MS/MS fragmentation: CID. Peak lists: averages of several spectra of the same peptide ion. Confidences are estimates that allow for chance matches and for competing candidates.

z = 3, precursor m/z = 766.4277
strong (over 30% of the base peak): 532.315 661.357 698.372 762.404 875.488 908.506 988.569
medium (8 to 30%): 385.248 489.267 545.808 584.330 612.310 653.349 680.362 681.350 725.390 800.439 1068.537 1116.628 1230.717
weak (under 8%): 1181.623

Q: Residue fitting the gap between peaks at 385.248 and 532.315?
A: Observed 147.067, residue mass 147.068, matched to phenylalanine (F).

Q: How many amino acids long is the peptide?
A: The peptide is 20 residues long.

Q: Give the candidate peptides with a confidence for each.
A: QTIAGLNPLC(cam)IQLLTEFPIR
Match confidence: 0.99
Other possibilities: nothing close

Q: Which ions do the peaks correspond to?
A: y6 = 762.404 | y7 = 875.488 | b7 = 698.372 | y8 = 988.569 | y4 = 532.315 | y5 = 661.357 | b9 = 908.506 | y9 = 1116.628 | b7-H2O = 680.362 | b7-NH3 = 681.350 | internal-PLC(cam)IQ = 612.310 | b6 = 584.330 | internal-PLC(cam)IQL = 725.390 | y3 = 385.248 | y13²⁺ = 800.439 | b10 = 1068.537 | b11 = 1181.623